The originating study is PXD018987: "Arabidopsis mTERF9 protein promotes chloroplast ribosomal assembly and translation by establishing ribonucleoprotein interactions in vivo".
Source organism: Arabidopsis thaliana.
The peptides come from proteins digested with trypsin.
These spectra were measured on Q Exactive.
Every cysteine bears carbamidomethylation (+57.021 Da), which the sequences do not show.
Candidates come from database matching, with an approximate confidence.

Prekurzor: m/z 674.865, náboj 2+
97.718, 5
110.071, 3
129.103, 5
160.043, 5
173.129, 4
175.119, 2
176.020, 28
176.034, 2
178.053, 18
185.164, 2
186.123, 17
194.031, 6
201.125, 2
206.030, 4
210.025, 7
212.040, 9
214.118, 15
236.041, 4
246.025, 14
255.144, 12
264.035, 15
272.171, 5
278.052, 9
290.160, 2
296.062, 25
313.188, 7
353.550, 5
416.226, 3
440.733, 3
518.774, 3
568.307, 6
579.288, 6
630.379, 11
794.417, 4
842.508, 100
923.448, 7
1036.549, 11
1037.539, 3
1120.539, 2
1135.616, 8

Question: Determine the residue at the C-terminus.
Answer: Arginine (R).

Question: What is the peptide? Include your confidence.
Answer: NVVLESKYGSPR
Posterior probability: 99%

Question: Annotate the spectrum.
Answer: y1 +R 175.119, y2 +P 272.171, y4 +GS 416.226, y5 +Y 579.288, y7 +SK 794.417, y8 +E 923.448, y9 +L 1036.549, y9²⁺ 518.774, y10 +V 1135.616, y10²⁺ 568.307, b2 +NV 214.118, b3 +V 313.188, y2-NH3 255.144, a2 186.123

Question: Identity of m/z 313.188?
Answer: The identity of the m/z 313.188 peak is b3: the first 3 residues (NVV), charge 1+.

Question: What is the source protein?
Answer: Chaperonin 60 subunit beta 1, chloroplastic (CPN60B1, P21240), residues 92 to 103 (other genes whose proteins hold it: 7).

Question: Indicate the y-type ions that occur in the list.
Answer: y1, y2, y4, y5, y7, y8, y9 and y10.

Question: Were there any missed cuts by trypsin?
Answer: The chain stayed uncut after K7, which makes 1.